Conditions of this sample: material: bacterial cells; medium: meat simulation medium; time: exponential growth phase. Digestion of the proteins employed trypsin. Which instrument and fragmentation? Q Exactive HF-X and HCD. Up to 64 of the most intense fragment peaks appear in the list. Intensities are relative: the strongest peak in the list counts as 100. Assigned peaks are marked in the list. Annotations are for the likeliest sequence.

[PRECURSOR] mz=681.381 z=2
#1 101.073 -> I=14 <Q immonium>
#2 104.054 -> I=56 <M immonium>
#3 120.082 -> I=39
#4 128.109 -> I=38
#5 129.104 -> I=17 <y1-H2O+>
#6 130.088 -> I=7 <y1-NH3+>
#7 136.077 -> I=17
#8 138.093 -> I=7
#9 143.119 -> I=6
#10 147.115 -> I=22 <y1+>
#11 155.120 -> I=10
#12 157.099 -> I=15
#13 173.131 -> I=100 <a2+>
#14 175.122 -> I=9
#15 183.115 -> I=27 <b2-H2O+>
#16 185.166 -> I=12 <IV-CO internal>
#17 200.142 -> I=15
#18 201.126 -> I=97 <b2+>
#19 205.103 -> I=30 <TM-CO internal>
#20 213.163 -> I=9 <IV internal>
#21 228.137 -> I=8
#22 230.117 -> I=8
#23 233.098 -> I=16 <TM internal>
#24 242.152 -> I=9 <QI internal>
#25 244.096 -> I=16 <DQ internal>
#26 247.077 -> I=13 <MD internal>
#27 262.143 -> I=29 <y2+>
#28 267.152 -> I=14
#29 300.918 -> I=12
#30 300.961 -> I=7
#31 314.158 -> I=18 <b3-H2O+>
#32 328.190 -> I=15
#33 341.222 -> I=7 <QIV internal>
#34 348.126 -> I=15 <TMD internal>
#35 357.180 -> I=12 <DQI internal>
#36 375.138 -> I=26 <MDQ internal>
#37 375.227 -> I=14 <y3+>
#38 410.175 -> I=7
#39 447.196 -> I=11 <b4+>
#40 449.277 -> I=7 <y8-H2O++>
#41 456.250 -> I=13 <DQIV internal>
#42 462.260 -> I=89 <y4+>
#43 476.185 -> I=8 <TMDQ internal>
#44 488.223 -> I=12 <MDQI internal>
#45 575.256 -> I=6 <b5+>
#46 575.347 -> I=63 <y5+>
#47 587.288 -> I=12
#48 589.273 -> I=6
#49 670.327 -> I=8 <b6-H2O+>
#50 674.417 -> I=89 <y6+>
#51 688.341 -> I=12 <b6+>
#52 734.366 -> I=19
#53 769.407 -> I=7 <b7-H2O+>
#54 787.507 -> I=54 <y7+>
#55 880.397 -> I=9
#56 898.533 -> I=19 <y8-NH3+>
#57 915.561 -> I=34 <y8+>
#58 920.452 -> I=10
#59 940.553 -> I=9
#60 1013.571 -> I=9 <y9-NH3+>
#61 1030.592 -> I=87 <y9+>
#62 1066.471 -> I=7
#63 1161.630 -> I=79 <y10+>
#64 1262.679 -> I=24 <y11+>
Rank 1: VTMDQIVISLDK
Estimated probability: 99%
Could also be: n/a
Mods: none
Calculated mass: 1360.7272 Da
Intensity explained: 80%
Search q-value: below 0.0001
Observed mass: 1360.747 Da